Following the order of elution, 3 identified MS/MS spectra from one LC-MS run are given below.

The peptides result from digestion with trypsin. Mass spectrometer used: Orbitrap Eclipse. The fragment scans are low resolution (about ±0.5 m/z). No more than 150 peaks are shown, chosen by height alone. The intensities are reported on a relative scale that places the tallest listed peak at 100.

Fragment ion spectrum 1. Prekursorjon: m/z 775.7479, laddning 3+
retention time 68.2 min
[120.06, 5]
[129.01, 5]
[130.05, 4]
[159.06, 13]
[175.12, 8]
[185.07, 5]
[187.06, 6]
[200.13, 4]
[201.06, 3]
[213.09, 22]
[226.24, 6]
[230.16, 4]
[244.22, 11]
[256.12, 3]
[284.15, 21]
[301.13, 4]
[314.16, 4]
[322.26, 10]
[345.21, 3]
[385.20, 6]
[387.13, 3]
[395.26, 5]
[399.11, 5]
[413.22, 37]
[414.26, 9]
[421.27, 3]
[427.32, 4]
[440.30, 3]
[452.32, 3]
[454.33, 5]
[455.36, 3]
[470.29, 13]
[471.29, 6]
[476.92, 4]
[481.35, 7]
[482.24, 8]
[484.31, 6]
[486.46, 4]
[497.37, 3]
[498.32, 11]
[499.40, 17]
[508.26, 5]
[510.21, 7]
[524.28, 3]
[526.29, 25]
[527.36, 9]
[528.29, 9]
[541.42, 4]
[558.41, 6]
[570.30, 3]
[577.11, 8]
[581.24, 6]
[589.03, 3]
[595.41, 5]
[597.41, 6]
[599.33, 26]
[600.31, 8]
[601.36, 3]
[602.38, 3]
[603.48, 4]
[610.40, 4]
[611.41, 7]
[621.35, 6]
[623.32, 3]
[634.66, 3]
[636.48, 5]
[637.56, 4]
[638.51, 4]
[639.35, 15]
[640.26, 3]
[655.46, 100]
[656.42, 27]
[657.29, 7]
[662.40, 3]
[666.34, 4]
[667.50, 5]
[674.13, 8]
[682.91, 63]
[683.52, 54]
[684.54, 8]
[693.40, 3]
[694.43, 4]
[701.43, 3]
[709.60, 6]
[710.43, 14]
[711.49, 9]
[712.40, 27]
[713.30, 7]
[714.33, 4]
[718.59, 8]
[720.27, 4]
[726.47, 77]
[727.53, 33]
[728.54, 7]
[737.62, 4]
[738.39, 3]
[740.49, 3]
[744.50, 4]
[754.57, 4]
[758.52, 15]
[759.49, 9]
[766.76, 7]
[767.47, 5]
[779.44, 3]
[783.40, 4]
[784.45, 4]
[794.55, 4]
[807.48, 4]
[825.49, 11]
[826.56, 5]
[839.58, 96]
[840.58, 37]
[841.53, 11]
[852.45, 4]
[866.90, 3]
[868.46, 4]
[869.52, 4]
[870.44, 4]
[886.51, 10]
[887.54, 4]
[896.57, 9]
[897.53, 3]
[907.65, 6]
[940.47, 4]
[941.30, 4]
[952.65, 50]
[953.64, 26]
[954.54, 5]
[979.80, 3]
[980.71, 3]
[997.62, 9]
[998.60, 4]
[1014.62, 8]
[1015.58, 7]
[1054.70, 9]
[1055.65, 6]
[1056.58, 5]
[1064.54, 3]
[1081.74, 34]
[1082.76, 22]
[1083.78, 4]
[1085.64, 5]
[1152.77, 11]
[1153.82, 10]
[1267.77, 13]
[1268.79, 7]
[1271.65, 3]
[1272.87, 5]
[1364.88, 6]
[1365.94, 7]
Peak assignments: 244.22 (y2); 345.21 (y3); 499.40 (y5); 701.43 (y7); 758.52 (y8); 886.51 (y9); 1014.62 (y10); 1085.64 (y11); 1271.65 (y12); 185.07 (b2); 794.55 (b8); 907.65 (b9); 1054.70 (b10); 528.29 (b10^2+); 482.24 (y5-NH3); 159.06 (Imm-W); 759.49 (y8 isotope); 887.54 (y9 isotope); 1015.58 (y10 isotope); 1055.65 (b10 isotope)
Match: SPKPLLTGLM(ox)WAQQGTTPGTPK
ID confidence: 98%
Next best: none

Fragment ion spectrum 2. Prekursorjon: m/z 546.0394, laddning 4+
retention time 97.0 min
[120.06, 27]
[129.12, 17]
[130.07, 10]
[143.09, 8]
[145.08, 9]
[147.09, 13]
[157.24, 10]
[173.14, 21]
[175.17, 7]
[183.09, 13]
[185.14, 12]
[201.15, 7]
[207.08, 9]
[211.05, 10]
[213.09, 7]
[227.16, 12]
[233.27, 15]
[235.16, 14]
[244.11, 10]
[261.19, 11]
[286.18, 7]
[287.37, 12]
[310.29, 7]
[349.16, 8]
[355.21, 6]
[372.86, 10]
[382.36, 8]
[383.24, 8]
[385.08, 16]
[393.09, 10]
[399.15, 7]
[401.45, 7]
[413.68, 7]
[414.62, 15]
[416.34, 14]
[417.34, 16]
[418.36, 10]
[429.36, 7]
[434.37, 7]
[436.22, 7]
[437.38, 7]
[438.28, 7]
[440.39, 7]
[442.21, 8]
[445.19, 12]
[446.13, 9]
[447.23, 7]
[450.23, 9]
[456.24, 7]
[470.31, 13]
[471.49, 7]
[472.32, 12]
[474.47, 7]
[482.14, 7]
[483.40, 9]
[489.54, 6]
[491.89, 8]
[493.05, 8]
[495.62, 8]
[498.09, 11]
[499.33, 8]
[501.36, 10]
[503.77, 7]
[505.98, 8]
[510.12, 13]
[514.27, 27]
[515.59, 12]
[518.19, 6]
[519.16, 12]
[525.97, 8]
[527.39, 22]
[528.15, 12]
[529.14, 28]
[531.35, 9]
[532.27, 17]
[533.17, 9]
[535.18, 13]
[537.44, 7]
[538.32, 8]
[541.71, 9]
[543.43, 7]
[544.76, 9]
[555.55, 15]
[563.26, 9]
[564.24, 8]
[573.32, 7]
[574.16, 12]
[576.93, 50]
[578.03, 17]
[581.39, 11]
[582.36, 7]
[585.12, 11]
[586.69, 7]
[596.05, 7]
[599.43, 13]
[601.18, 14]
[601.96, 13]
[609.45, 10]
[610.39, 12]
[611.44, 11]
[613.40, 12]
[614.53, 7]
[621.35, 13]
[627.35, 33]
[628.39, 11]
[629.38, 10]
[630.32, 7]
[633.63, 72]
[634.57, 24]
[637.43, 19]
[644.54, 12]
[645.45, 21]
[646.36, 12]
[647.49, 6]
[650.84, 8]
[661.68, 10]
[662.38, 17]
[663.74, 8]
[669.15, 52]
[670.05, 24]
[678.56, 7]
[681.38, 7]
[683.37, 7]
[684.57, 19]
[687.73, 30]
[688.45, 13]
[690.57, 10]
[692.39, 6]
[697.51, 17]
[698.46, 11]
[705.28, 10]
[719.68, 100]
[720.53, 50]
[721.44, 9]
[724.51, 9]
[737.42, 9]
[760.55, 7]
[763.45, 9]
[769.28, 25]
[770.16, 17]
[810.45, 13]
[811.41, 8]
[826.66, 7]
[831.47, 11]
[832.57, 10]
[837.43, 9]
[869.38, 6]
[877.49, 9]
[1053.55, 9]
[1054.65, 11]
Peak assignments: 147.09 (y1); 697.51 (y5); 810.45 (y6); 1053.55 (y8); 576.93 (y9^2+); 633.63 (y10^2+); 669.15 (y11^2+); 719.68 (y12^2+); 769.28 (y13^2+); 235.16 (b2); 445.19 (b4); 532.27 (b5); 645.45 (b6); 515.59 (b10^2+); 627.35 (b6-H2O); 628.39 (b6-H2O isotope); 646.36 (b6 isotope); 811.41 (y6 isotope)
Match: M(ox)SPLSIVTALVDKIDM(ox)C(cam)KK
ID confidence: 99%
Next best: none

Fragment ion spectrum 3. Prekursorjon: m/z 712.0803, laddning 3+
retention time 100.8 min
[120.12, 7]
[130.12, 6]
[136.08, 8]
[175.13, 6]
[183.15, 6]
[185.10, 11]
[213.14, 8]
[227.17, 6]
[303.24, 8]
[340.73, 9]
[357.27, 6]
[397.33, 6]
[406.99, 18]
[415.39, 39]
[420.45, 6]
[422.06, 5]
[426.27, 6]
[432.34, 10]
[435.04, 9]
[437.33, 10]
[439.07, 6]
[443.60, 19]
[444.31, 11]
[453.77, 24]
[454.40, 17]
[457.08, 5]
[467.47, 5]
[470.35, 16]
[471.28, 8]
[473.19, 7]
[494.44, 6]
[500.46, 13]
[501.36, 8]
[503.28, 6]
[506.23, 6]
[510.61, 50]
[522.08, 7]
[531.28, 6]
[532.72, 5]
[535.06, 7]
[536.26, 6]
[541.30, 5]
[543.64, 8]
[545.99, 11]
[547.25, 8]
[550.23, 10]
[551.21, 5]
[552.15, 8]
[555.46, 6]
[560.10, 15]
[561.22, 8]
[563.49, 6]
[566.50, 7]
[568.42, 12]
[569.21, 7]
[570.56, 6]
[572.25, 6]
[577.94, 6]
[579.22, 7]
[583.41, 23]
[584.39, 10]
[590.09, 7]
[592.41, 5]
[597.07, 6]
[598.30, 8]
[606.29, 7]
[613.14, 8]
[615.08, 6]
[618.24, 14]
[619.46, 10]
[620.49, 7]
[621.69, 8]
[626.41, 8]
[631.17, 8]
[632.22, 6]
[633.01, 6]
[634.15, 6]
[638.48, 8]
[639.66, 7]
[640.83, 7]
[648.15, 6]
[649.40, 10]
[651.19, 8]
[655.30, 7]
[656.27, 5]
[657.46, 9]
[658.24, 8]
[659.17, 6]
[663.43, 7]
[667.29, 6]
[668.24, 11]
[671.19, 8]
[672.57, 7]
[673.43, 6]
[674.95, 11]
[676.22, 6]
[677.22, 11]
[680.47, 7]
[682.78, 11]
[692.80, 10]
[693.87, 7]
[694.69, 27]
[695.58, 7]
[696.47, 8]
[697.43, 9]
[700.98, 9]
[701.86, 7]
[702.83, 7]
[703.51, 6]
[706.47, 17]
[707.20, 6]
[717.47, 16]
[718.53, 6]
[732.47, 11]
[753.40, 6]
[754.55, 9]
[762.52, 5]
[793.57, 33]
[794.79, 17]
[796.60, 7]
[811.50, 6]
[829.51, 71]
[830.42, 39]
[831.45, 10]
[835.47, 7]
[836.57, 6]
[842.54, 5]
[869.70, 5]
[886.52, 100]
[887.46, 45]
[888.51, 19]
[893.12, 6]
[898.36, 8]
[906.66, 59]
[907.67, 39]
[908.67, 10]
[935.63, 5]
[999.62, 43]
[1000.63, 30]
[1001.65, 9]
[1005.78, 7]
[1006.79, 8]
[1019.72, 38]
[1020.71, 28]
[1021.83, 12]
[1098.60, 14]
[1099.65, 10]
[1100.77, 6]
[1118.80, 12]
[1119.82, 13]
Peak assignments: 175.13 (y1); 303.24 (y2); 886.52 (y8); 357.27 (b3); 454.40 (b4); 680.47 (b6); 793.57 (b7); 906.66 (b8); 1019.72 (b9); 510.61 (b9^2+); 1098.60 (y10-NH3); 552.15 (b10-H2O^2+); 706.47 (parent-H2O^3+); 887.46 (y8 isotope); 907.67 (b8 isotope); 1020.71 (b9 isotope); 1099.65 (y10-NH3 isotope)
Match: GWLPLLLLLTQC(cam)LGVPGQR
ID confidence: 85%
Next best: none